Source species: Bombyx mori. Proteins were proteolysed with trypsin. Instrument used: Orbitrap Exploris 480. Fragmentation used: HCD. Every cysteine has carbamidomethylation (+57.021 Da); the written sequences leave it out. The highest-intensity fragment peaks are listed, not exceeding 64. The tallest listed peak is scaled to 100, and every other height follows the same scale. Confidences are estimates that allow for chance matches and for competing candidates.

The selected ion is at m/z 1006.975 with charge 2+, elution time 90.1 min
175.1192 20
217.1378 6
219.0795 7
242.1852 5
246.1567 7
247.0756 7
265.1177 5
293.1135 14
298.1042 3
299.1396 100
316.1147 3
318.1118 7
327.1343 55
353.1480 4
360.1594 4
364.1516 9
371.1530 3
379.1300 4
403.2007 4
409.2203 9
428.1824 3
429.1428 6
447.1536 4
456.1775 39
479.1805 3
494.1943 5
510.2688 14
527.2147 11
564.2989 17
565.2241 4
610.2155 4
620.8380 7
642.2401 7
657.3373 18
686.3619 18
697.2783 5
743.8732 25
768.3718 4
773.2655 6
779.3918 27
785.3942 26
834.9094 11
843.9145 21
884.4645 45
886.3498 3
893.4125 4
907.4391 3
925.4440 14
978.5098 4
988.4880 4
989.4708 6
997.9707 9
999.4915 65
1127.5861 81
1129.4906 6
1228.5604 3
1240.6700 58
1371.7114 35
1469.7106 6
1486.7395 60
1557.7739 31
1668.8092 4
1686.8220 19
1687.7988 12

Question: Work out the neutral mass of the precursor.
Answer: Subtract 1.00728 from the m/z and multiply the result by 2: 2011.935 Da.

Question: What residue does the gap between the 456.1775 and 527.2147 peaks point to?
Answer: The interval measures 71.0372 and matches alanine (A), residue mass 71.0371.

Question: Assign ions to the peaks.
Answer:
- y1, 175.1192
- y2, 246.1567
- y3, 409.2203
- y4, 510.2688
- y5, 657.3373
- y6, 785.3942
- y7, 884.4645
- y8, 999.4915
- y9, 1127.5861
- y9++, 564.2989
- y10, 1240.6700
- y10++, 620.8380
- y11, 1371.7114
- y11++, 686.3619
- y12, 1486.7395
- y12++, 743.8732
- y13, 1557.7739
- y13++, 779.3918
- y14, 1686.8220
- y14++, 843.9145
- y15++, 925.4440
- b2, 327.1343
- b3, 456.1775
- b4, 527.2147
- b5, 642.2401
- b9, 1129.4906
- b10, 1228.5604
- y6-NH3, 768.3718
- y12-NH3, 1469.7106
- y14-H2O, 1668.8092
- y14-H2O++, 834.9094
- a2, 299.1396
- a3, 428.1824
- prec-H2O++, 997.9707
- int N[Deamidated]M-CO, 219.0795
- int IK, 242.1852
- int N[Deamidated]M, 247.0756
- int TY, 265.1177
- int YE, 293.1135
- int EAN[Deamidated]-H2O, 298.1042
- int EAN[Deamidated], 316.1147
- int AN[Deamidated]M, 318.1118
- int N[Deamidated]MI, 360.1594
- int YEA, 364.1516
- int EAN[Deamidated]M, 447.1536
- int YEAN[Deamidated], 479.1805

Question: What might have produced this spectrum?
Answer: YYEAN[Deamidated]MIKDVQFTYAR
Probability correct: 99%

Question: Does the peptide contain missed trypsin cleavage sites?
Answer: The count is 1, after K8.